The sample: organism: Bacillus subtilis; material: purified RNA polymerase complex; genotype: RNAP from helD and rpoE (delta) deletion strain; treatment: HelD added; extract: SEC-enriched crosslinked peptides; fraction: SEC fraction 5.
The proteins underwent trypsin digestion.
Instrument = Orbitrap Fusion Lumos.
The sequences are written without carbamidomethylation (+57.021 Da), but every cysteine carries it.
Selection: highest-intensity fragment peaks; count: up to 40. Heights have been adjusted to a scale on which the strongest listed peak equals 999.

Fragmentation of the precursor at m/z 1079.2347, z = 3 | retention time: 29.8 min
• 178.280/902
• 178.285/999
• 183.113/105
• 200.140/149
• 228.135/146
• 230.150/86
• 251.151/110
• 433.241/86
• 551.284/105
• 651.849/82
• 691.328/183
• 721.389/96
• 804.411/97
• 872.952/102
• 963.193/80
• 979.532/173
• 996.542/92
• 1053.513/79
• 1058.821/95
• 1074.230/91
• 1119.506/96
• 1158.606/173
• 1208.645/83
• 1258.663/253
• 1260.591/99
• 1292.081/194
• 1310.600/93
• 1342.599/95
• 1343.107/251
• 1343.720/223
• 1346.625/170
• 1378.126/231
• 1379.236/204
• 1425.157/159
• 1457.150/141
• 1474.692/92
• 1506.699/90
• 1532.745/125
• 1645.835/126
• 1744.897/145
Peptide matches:
1. YSTKAGITVGVSDIVVLDDKQEILEEAQSK: strong
Molecular formula: C141H235N35O51
Theoretical neutral mass: 3234.6871 Da
Precursor error: -1.5 ppm
Bonds covered: 9 of 29
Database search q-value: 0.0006
Precursor neutral mass: 3234.682 Da
Order not shown by the fragments: Y1-A5, G6-I7, T8-V15, K20-I23, A27-K30
Marked peaks: 433.24 = y4, 691.33 = y6, 804.41 = y7, 651.85 = y11²⁺, 1532.75 = y13, 1645.84 = y14, 1744.90 = y15, 872.95 = y15²⁺, 551.28 = b5, 721.39 = b7